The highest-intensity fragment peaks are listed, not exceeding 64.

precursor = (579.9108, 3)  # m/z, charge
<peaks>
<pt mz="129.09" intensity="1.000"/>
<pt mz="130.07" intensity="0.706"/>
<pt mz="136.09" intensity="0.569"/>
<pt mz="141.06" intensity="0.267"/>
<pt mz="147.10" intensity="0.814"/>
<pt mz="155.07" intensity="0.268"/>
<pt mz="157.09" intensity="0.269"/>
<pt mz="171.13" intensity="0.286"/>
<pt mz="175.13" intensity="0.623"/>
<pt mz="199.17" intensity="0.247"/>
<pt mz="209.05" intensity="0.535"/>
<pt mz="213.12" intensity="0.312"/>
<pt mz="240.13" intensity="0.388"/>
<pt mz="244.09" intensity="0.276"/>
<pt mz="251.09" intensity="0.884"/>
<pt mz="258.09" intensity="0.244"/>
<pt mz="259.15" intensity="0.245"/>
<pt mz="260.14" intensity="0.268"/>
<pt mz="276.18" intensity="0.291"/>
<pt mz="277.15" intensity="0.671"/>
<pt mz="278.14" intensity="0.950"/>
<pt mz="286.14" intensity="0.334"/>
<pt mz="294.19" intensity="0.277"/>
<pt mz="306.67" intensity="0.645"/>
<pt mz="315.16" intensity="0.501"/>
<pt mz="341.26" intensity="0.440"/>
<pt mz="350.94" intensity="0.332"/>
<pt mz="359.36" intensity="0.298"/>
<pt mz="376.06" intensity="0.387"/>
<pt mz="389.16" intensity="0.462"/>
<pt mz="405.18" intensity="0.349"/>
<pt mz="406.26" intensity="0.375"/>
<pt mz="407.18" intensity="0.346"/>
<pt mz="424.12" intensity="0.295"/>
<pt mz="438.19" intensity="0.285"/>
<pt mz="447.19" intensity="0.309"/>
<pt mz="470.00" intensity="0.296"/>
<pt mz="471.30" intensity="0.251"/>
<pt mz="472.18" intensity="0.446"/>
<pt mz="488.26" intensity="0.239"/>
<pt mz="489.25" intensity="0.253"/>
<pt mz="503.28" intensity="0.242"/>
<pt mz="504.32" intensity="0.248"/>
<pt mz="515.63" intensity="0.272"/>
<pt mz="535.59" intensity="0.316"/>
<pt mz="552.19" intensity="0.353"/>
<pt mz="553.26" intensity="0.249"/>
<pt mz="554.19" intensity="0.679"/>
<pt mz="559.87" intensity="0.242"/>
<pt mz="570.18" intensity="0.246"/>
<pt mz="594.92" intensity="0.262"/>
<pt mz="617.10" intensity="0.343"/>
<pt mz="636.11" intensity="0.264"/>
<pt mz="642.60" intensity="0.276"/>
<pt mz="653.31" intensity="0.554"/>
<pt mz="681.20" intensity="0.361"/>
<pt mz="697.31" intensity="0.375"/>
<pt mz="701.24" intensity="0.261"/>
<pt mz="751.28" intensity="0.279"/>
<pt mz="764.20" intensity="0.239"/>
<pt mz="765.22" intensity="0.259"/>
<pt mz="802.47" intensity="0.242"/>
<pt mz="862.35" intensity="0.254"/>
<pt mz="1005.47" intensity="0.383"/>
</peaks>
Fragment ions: y1+ = 147.10 | y2+ = 278.14 | y3+ = 407.18 | y4+ = 554.19 | y5+ = 653.31 | b2+ = 276.18 | b3+ = 405.18 | b4+ = 552.19 | b5+ = 681.20 | b5++ = 341.26 | y1-H2O+ = 129.09 | y2-H2O+ = 260.14 | b2-H2O+ = 258.09 | b2-NH3+ = 259.15
Suggested sequence: KM[+15.9949]EM[+15.9949]EM[+15.9949]EQVFEMK
Estimated confidence: 99%
Modifications: oxidation on M2, oxidation on M4 and oxidation on M6 | Cleavages seen: 9 of 12 | Protein's organism: Rattus norvegicus | Measured neutral mass: 1736.711 Da

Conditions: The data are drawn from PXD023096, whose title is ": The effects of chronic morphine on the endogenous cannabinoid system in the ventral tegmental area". Taxonomy: Rattus norvegicus. Sample details: strain: Sprague Dawley; material: ventral tegmental area tissue; extract: RIPA lysate, SDS-PAGE in-gel trypsin digest. The mass spectrometer was Orbitrap Fusion Lumos. Fragments were measured at unit resolution, so match them within 0.5 m/z.